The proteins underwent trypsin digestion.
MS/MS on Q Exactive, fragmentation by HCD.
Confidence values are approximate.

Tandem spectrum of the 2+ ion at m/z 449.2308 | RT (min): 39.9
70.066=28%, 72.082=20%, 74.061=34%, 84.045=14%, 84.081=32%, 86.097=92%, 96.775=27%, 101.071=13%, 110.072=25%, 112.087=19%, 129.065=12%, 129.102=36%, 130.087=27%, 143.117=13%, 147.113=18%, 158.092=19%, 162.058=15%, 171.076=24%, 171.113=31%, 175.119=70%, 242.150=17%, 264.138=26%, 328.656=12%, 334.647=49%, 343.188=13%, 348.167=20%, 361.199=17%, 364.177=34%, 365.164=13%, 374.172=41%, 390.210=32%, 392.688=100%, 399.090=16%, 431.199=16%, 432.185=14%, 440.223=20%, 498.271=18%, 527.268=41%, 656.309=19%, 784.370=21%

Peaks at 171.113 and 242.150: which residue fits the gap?
The separation is 71.037, consistent with alanine (A) at residue mass 71.037.

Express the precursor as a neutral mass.
Result 896.447 Da; calc: (m/z − 1.00728) × 2.

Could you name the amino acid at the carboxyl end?
Arginine (R).

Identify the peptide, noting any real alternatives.
LGAEHSQR
Certainty: firm, 99%
Other contenders: none

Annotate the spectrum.
84.05: imm. E-H2O, 86.10: imm. L/I, 101.07: imm. Q, 110.07: imm. H, 112.09: imm. R-NH3, 129.07: GA internal, 143.12: a2, 158.09: y1-NH3, 171.11: b2, 175.12: y1, 242.15: b3, 264.14: y4 2+, 328.66: y5 2+, 364.18: y6 2+, 390.21: y3, 392.69: y7 2+, 440.22: p-H2O 2+, 527.27: y4, 656.31: y5, 784.37: y7

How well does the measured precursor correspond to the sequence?
Calculation gives m/z 449.2305, hence an error of +0.7 ppm.

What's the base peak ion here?
The ion y7 2+ gives the peak at m/z 392.688; it corresponds to the last 7 residues (GAEHSQR), charge 2+.

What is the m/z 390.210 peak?
The peak at m/z 390.210 is assigned to y3, which represents the last 3 residues (SQR), charge 1+.

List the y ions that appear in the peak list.
y1, y3, y4, y5, y6 and y7.